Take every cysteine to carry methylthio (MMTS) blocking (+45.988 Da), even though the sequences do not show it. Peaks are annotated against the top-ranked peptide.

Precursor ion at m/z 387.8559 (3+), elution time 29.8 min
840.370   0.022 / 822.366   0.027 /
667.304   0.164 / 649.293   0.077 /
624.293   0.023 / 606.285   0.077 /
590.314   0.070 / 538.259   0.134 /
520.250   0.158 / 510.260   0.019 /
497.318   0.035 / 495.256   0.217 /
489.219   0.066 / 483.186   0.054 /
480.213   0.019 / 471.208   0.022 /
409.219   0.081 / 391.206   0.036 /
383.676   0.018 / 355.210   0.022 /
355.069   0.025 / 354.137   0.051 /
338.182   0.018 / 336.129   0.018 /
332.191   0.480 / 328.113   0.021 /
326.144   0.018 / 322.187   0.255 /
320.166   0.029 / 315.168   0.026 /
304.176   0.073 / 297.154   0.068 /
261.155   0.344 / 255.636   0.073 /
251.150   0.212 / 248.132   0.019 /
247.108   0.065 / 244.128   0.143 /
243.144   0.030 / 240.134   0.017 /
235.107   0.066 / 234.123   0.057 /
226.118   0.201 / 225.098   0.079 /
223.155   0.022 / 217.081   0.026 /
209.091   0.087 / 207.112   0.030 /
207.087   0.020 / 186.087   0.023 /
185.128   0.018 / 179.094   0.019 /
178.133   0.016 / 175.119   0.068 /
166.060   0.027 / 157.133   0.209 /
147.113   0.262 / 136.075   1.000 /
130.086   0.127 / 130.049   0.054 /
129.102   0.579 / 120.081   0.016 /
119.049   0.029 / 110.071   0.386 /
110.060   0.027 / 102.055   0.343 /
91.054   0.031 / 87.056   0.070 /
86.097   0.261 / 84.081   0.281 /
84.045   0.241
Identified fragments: 147.113 = y1, 261.155 = y2, 332.191 = y3, 495.256 = y4, 248.132 = y4++, 624.293 = y5, 840.370 = y7, 489.219 = y8++, 185.128 = b2, 322.187 = b3, 409.219 = b4, 538.259 = b5, 667.304 = b6, 129.102 = y1-H2O, 130.086 = y1-NH3, 243.144 = y2-H2O, 244.128 = y2-NH3, 315.168 = y3-NH3, 606.285 = y5-H2O, 822.366 = y7-H2O, 480.213 = y8-H2O++, 304.176 = b3-H2O, 391.206 = b4-H2O, 520.250 = b5-H2O, 649.293 = b6-H2O, 157.133 = a2, 186.087 = internal-AN, 207.087 = internal-HS-H2O, 207.112 = internal-YA-CO, 217.081 = internal-SE, 223.155 = internal-LH-CO, 225.098 = internal-HS, 235.107 = internal-YA, 251.150 = internal-LH, 336.129 = internal-HSE-H2O, 338.182 = internal-LHS, 354.137 = internal-HSE, 84.045 = imm(E-H2O), 84.081 = imm(K-NH3), 86.097 = imm(L/I), 87.056 = imm(N), 102.055 = imm(E), 110.071 = imm(H), 136.075 = imm(Y)
Interpretation: ALHSEEYANK
Confidence: high, 99%
Not ruled out: none close
Modifications: none
Calculated mass: 1160.5462 Da
Precursor error: -0.3 ppm
Intensity explained: 85%
Order not fixed by the main ion series: A1-L2

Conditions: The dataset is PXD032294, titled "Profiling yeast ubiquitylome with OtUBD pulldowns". Species sampled: Saccharomyces cerevisiae. Conditions of this sample: material: whole cell lysate, affinity pulldown eluate; medium: YPD; time: mid-exponential phase. Digestion protease: trypsin. For these measurements the instrument was Q Exactive.